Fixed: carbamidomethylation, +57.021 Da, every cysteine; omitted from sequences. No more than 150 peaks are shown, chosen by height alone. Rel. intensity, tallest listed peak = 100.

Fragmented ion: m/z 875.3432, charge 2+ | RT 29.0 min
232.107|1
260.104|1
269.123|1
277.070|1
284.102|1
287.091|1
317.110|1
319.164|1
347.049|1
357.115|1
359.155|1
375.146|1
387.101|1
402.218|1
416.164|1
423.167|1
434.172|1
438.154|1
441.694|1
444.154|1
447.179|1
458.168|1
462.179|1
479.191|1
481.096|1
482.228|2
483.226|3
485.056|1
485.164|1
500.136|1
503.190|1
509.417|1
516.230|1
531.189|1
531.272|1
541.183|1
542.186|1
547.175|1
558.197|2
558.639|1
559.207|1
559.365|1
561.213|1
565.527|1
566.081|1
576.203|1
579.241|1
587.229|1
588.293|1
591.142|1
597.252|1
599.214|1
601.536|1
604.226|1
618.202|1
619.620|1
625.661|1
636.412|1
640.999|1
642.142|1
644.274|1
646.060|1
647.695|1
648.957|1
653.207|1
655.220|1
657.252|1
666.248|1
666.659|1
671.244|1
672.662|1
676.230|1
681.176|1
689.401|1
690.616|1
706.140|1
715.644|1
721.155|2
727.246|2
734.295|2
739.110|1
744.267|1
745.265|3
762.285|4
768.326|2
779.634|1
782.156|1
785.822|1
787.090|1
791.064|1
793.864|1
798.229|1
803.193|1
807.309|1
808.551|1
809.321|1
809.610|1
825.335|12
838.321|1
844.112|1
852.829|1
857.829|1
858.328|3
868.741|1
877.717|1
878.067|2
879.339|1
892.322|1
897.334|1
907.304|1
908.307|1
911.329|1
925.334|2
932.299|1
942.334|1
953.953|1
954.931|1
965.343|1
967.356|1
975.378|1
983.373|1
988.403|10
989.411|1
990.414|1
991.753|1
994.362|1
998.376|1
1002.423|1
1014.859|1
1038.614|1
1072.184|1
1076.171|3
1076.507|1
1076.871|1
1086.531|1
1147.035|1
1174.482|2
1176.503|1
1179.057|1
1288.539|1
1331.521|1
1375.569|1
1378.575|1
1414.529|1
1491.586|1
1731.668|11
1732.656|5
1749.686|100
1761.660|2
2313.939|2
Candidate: GW(+15.99)DSNWYGGNDYGDK
ID confidence: outside chance
Explained peaks:
| m/z | ion |
|---|---|
| 232.11 | a(2) |
| 260.10 | b(2) |
| 317.11 | DSN internal |
| 319.16 | y(3) |
| 357.12 | b(3)-H2O |
| 444.15 | b(4)-H2O |
| 482.23 | y(4) |
| 503.19 | DSNW internal |
| 558.20 | b(5)-H2O |
| 576.20 | b(5) |
| 579.24 | y(5)-H2O |
| 597.25 | y(5) |
| 734.30 | a(6) |
| 744.27 | b(6)-H2O |
| 745.27 | b(6)-NH3 |
| 762.29 | b(6) |
| 768.33 | y(7) |
| 825.34 | y(8) |
| 838.32 | y(14)-NH3^2 |
| 925.33 | b(7) |
| 965.34 | b(8)-NH3 |
| 988.40 | y(9) |
| 989.41 | y(9) isotope |
| 990.41 | y(9) 2nd isotope |
| 1174.48 | y(10) |
| 1288.54 | y(11) |
| 1375.57 | y(12) |
| 1749.69 | prec |

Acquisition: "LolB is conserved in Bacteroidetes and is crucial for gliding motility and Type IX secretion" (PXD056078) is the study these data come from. The sample was prepared from Flavobacterium johnsoniae. Proteins were cut into peptides with trypsin. These spectra were measured on timsTOF Pro.